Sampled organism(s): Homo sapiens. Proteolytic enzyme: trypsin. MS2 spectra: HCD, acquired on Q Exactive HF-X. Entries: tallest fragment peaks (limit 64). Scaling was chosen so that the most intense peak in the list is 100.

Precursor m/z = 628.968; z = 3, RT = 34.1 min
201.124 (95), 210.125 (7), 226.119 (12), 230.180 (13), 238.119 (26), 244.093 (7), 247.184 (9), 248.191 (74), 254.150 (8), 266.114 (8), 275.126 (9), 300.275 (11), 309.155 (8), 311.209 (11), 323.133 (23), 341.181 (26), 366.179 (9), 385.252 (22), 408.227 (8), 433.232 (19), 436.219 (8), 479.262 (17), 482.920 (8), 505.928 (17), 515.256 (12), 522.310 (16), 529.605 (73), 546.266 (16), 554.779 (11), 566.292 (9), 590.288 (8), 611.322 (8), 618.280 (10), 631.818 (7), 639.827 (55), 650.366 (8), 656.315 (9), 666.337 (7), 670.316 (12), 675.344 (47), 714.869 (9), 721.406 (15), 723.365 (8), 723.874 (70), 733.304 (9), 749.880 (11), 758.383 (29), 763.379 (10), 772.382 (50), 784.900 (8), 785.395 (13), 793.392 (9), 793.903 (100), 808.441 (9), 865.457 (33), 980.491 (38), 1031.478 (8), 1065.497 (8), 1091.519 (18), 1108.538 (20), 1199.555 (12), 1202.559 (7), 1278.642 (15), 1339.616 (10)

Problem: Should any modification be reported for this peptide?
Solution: Yes. To be listed: phosphorylation on S4 and a SILAC label on K18.

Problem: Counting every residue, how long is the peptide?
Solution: 18 residues.

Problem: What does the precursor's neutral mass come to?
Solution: 1883.882 Da, calculated as (m/z − 1.00728) × 3.

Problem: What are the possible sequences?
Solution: {"SLAS[+79.9663]PAGLQDGSAQHHPK[+4.0251]": "near certain, 99%"}

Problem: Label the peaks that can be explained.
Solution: b2 (201.124); internal PAG (226.119); y2-H2O (230.180); internal QD (244.093); y2 (248.191); b3-H2O (254.150); internal HH (275.126); b4-H3PO4 (341.181); y3 (385.252); y8^2 (433.232); y4 (522.310); y10-NH3^2 (546.266); y10^2 (554.779); b7-H3PO4 (566.292); y11^2 (611.322); y12^2 (639.827); y5 (650.366); y13-H2O^2 (666.337); y13^2 (675.344); y14-H2O^2 (714.869); y6 (721.406); y14^2 (723.874); y15-H3PO4^2 (758.383); y16-H3PO4^2 (793.903); y7 (808.441); y8 (865.457); y9 (980.491); y10-NH3 (1091.519); y10 (1108.538); y12 (1278.642)

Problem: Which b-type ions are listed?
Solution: b2.

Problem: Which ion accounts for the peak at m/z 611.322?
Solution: m/z 611.322 is assigned as y11^2, that is, the last 11 residues (LQDGSAQHHPK), charge 2+.

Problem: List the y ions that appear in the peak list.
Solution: y2, y3, y4, y5, y6, y7, y8, y9, y10, y11, y12, y13 and y14.